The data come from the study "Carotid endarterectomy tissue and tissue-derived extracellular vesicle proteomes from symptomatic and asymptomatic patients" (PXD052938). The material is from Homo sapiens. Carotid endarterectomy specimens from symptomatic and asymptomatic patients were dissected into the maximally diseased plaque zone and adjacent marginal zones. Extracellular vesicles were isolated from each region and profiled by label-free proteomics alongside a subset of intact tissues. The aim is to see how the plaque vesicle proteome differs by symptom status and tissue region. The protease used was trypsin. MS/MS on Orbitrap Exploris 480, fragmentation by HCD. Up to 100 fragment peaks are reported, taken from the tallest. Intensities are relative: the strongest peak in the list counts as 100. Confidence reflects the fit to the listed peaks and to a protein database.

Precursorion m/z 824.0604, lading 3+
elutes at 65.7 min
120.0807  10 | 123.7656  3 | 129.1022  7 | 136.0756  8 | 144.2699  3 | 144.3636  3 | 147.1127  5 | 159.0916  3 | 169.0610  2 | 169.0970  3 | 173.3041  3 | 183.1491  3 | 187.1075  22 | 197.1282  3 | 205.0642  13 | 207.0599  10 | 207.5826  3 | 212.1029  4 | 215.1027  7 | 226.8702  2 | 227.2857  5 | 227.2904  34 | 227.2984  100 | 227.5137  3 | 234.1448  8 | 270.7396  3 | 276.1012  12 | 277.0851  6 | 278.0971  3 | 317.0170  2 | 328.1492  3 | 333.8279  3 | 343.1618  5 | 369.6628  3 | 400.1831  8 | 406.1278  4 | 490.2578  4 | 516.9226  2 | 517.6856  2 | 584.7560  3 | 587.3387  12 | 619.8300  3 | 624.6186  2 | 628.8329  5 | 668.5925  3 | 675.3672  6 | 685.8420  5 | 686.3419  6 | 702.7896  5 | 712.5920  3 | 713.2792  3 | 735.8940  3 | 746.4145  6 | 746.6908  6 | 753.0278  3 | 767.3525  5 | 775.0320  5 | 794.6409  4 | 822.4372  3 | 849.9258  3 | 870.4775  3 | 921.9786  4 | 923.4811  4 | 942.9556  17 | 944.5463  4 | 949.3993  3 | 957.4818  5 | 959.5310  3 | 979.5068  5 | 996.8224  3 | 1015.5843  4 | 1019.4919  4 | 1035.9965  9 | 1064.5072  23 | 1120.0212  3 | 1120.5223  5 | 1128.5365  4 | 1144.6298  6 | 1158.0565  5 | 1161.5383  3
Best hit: DVQGWGENDRGVSFTFGADVVSK
Confidence in the match: secure
Lower-ranked matches: none close
Share of listed intensity explained: 30%; Neutral mass: 2469.159 Da
Peaks accounted for:
- y1, 147.1127
- y2, 234.1448
- y7, 675.3672
- y8, 822.4372
- y9, 923.4811
- y12 2+, 628.8329
- y16 2+, 849.9258
- y18 2+, 942.9556
- y19 2+, 1035.9965
- y20 2+, 1064.5072
- y21 2+, 1128.5365
- b2, 215.1027
- b3, 343.1618
- b4, 400.1831
- y1-H2O, 129.1022
- y12-H2O 2+, 619.8300
- y21-NH3 2+, 1120.0212
- a2, 187.1075
- F immonium, 120.0807
- W immonium, 159.0916
- y21-NH3 2+ M+1, 1120.5223